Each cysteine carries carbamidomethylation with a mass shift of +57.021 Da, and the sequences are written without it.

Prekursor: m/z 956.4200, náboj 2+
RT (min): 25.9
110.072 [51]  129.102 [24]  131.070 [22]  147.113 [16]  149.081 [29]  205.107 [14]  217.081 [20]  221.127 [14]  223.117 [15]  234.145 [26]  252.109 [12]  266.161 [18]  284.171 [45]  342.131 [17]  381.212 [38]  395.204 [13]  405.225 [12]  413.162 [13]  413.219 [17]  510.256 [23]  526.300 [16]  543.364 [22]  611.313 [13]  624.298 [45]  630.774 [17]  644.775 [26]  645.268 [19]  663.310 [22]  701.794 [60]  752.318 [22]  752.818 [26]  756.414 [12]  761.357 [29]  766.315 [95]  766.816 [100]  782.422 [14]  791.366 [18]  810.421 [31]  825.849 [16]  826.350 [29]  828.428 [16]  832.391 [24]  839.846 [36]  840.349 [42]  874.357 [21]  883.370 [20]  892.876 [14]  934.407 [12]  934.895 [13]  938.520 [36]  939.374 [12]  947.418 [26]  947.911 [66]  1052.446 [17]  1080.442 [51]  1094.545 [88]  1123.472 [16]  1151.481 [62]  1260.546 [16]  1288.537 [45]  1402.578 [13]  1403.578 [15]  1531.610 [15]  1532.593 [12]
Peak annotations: 147.113 (y1), 234.145 (y2), 381.212 (y3), 510.256 (y4), 624.298 (y5), 761.357 (y6), 832.391 (y7), 405.225 (b3), 663.310 (b5), 791.366 (b6), 1080.442 (b8), 1151.481 (b9), 1288.537 (b10), 644.775 (b10 2+), 1402.578 (b11), 701.794 (b11 2+), 1531.610 (b12), 766.315 (b12 2+), 839.846 (b13 2+), 883.370 (b14 2+), 129.102 (y1-H2O), 874.357 (b14-H2O 2+), 221.127 (a2), 1052.446 (a8), 1260.546 (a10), 947.418 (parent-H2O 2+), 947.911 (parent-NH3 2+), 252.109 (int HN), 110.072 (imm. H), 766.816 (b12 2+ M+1), 840.349 (b13 2+ M+1), 1403.578 (b11 M+1)
Best hit: TFREEQCEAHNEFSK
Certainty: confident
Explained intensity: 61%
Cleavages seen: 10 of 14
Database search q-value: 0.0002
Precursor neutral mass: 1910.825 Da
Order not shown by the fragments: T1-R3, C7-E8

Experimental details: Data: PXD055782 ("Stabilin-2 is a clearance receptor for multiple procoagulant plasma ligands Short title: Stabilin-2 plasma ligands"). The sample material stems from Homo sapiens. The sample: material: cultured cells incubated with human plasma; treatment: human plasma and biotin (TurboID proximity labeling); extract: streptavidin pull-down of biotinylated proteins. Protease used: trypsin. How were the spectra acquired? On Q Exactive, using HCD.